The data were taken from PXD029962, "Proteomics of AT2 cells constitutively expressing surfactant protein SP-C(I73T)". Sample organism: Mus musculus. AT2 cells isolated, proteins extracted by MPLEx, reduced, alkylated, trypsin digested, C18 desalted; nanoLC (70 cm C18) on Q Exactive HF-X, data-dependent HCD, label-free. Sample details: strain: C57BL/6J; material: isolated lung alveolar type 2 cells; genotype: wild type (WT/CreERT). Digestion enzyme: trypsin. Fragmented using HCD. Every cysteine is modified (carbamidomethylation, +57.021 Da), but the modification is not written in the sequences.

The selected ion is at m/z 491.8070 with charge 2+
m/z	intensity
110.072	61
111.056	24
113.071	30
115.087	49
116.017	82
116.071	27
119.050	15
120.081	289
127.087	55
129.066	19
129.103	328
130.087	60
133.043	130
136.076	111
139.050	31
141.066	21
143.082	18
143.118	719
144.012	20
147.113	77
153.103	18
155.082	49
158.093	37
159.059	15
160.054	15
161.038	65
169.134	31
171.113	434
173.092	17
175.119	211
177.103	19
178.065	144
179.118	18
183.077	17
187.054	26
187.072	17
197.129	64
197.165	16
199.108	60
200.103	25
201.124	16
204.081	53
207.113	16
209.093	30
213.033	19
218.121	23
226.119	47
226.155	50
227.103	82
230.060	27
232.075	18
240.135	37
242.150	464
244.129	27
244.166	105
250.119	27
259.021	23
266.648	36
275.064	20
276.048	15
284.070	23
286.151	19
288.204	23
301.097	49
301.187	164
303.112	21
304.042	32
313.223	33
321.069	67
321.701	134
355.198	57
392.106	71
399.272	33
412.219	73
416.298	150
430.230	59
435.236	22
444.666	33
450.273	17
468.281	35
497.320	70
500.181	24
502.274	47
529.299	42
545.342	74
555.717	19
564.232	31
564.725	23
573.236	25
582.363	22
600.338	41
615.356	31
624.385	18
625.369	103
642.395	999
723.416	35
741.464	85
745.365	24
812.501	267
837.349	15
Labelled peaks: y5 at 642.395 | a2 at 143.118 | b3 at 242.150 | b2 at 171.113 | y7 at 812.501 | y1 at 175.119 | y3 at 416.298 | y5^2+ at 321.701 | y5-NH3 at 625.369 | y6 at 741.464 | PE internal at 227.103 | y4 at 545.342 | VP internal at 197.129 | PE-CO internal at 199.108 | PEK internal at 355.198 | y1-NH3 at 158.093 | PEKL internal at 468.281 | y3-NH3 at 399.272 | VP-CO internal at 169.134 | PE-H2O internal at 209.093 | y2 at 288.204 | b2-H2O at 153.103 | y5-H2O at 624.385
Matches:
1. GIAVPEKLR (99%)
Modified residues: none; Molecular formula: C44H79N13O12; Monoisotopic mass: 981.5971 Da; Mass error: +2.4 ppm; Cleavages seen: 7 of 8; From protein: Serine--tRNA ligase, cytoplasmic (Sars1, P26638); Residues: 449-457; Organism: Mus musculus; Precursor neutral mass: 981.599 Da